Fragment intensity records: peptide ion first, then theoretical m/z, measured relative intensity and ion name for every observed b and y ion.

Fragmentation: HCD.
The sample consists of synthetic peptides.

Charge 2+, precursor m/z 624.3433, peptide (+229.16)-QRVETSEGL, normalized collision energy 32
132.102 = 12.0 y1
189.123 = 26.0 y2
318.166 = 3.0 y3
358.229 = 5.0 b1
371.724 = 28.0 b4(2+)
405.198 = 2.0 y4
422.248 = 9.0 b5(2+)
465.764 = 13.0 b6(2+)
506.246 = 3.0 y5
514.330 = 4.0 b2
530.285 = 100.0 b7(2+)
558.796 = 49.0 b8(2+)
613.398 = 2.0 b3
742.441 = 4.0 b4
843.489 = 2.0 b5
890.458 = 2.0 y8
930.521 = 3.0 b6
1059.563 = 6.0 b7
1116.585 = 3.0 b8

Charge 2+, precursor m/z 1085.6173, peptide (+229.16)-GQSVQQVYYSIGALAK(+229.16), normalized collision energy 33
376.276 = 100.0 y1
415.250 = 16.0 b2
447.313 = 37.0 y2
502.282 = 25.0 b3
560.397 = 15.0 y3
601.351 = 23.0 b4
688.456 = 33.0 y5
729.409 = 24.0 b5
801.540 = 15.0 y6
857.468 = 40.0 b6
888.572 = 30.0 y7
956.536 = 36.0 b7
1051.635 = 24.0 y8
1119.600 = 23.0 b8
1214.698 = 28.0 y9
1282.663 = 18.0 b9
1369.695 = 10.0 b10
1441.825 = 13.0 y11

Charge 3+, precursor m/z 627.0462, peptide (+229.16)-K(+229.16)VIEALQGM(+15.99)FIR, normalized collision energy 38
175.119 = 66.0 y1
288.203 = 9.0 y2
294.218 = 48.0 b1(2+)
343.752 = 72.0 b2(2+)
400.294 = 56.0 b3(2+)
435.271 = 11.0 y3
464.815 = 100.0 b4(2+)
500.334 = 83.0 b5(2+)
556.876 = 51.0 b6(2+)
587.428 = 4.0 b1
620.905 = 33.0 b7(2+)
639.328 = 5.0 y5
649.416 = 44.0 b8(2+)
686.497 = 4.0 b2
722.934 = 6.0 b9(2+)
767.387 = 3.0 y6
796.468 = 1.0 b10(2+)
799.581 = 3.0 b3
853.010 = 1.0 b11(2+)
880.471 = 2.0 y7
928.623 = 5.0 b4
951.508 = 2.0 y8
1080.551 = 2.0 y9
1112.744 = 5.0 b6
1193.635 = 1.0 y10

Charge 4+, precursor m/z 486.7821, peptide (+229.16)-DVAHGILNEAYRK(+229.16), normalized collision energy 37
326.684 = 34.0 b4(2+)
345.197 = 18.0 b1
355.195 = 44.0 b5(2+)
376.276 = 10.0 y1
383.742 = 12.0 y4(2+)
411.737 = 7.0 b6(2+)
444.266 = 35.0 b2
448.264 = 2.0 y5(2+)
468.279 = 3.0 b7(2+)
477.275 = 14.0 y10(3+)
505.285 = 14.0 y6(2+)
515.303 = 88.0 b3
525.301 = 4.0 b8(2+)
561.827 = 46.0 y7(2+)
589.822 = 2.0 b9(2+)
618.369 = 22.0 y8(2+)
646.880 = 100.0 y9(2+)
652.362 = 3.0 b4
709.383 = 4.0 b5
715.409 = 6.0 y10(2+)
750.928 = 2.0 y11(2+)
895.520 = 1.0 y5
1009.563 = 2.0 y6
1122.647 = 1.0 y7

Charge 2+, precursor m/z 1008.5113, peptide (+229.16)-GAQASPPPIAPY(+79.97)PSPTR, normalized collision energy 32
175.119 = 15.0 y1
287.192 = 5.0 b1
358.229 = 11.0 b2
373.219 = 7.0 y3
486.287 = 23.0 b3
557.324 = 36.0 b4
644.357 = 100.0 b5
686.837 = 6.0 y12(2+)
741.409 = 3.0 b6
897.387 = 36.0 y7
935.515 = 4.0 b8
1048.599 = 10.0 b9
1081.508 = 7.0 y9
1119.636 = 21.0 b10
1178.561 = 11.0 y10
1275.613 = 13.0 y11
1372.666 = 45.0 y12
1459.718 = 8.0 b12
1530.735 = 4.0 y14

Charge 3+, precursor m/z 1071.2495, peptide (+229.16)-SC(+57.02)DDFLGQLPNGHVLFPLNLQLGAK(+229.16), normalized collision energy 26
376.276 = 14.0 y1
504.334 = 18.0 y3
591.874 = 10.0 y9(2+)
592.260 = 9.0 b3
617.418 = 9.0 y4
707.287 = 10.0 b4
745.477 = 12.0 y5
835.893 = 50.0 b13(2+)
840.014 = 8.0 y13(2+)
885.428 = 82.0 b14(2+)
941.970 = 80.0 b15(2+)
972.604 = 9.0 y7
974.073 = 34.0 y16(2+)
1015.504 = 100.0 b16(2+)
1120.572 = 7.0 b18(2+)
1177.594 = 10.0 b19(2+)
1182.741 = 63.0 y9
1265.603 = 11.0 b9
1329.809 = 18.0 y10
1354.707 = 9.0 b22(2+)
1442.893 = 17.0 y11

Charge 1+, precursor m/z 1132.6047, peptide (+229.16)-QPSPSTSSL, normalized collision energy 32
219.134 = 2.0 y2
358.229 = 100.0 b1
407.214 = 2.0 y4
455.282 = 8.0 b2
542.314 = 42.0 b3
591.298 = 39.0 y6
678.330 = 5.0 y7
726.398 = 8.0 b5
775.383 = 40.0 y8
827.446 = 7.0 b6
914.478 = 7.0 b7
1001.510 = 5.0 b8

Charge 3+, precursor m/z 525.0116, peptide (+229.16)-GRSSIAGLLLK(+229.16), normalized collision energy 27
222.150 = 4.0 b2(2+)
245.184 = 4.0 y2(2+)
265.666 = 5.0 b3(2+)
301.726 = 10.0 y3(2+)
309.182 = 7.0 b4(2+)
365.724 = 9.0 b5(2+)
376.276 = 63.0 y1
401.243 = 12.0 b6(2+)
429.753 = 17.0 b7(2+)
486.295 = 70.0 b8(2+)
489.360 = 81.0 y2
542.837 = 100.0 b9(2+)
599.379 = 32.0 b10(2+)
602.444 = 25.0 y3
715.528 = 2.0 y4
772.549 = 5.0 y5
801.478 = 2.0 b6
843.586 = 2.0 y6
858.500 = 3.0 b7
971.584 = 5.0 b8
1084.668 = 2.0 b9